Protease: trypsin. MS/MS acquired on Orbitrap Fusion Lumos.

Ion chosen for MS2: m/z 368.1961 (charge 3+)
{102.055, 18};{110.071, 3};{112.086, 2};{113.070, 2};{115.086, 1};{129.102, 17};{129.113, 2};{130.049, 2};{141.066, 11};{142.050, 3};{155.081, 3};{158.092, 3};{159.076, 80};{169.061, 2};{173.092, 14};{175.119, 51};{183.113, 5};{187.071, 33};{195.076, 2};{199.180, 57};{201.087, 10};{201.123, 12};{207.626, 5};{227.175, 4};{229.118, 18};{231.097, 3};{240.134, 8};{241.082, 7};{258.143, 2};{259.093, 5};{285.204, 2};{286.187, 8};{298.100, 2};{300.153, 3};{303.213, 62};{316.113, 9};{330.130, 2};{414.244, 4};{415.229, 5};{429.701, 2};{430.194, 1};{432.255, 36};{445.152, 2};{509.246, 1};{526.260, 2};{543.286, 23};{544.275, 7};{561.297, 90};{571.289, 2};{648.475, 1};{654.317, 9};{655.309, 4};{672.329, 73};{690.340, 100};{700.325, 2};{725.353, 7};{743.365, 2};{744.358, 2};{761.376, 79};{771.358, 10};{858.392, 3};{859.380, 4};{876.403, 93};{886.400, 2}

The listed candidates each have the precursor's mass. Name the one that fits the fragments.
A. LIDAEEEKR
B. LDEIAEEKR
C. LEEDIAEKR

Best fit: A

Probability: 99%
Assigned peaks: 175.119: y1, 303.213: y2, 432.255: y3, 561.297: y4, 690.340: y5, 761.376: y6, 876.403: y7, 227.175: b2, 158.092: y1-NH3, 285.204: y2-H2O, 286.187: y2-NH3, 414.244: y3-H2O, 415.229: y3-NH3, 207.626: y3-H2O++, 543.286: y4-H2O, 544.275: y4-NH3, 672.329: y5-H2O, 743.365: y6-H2O, 858.392: y7-H2O, 859.380: y7-NH3, 429.701: y7-H2O++, 430.194: y7-NH3++, 199.180: a2, 159.076: int DA-CO, 173.092: int AE-CO, 187.071: int DA, 201.087: int AE, 201.123: int ID-CO, 229.118: int ID, 231.097: int EE-CO, 240.134: int EK-H2O, 241.082: int EE-H2O, 258.143: int EK, 259.093: int EE, 298.100: int DAE-H2O, 300.153: int IDA, 316.113: int DAE, 330.130: int AEE, 445.152: int DAEE, 102.055: imm E, 112.086: imm R-NH3, 129.113: imm R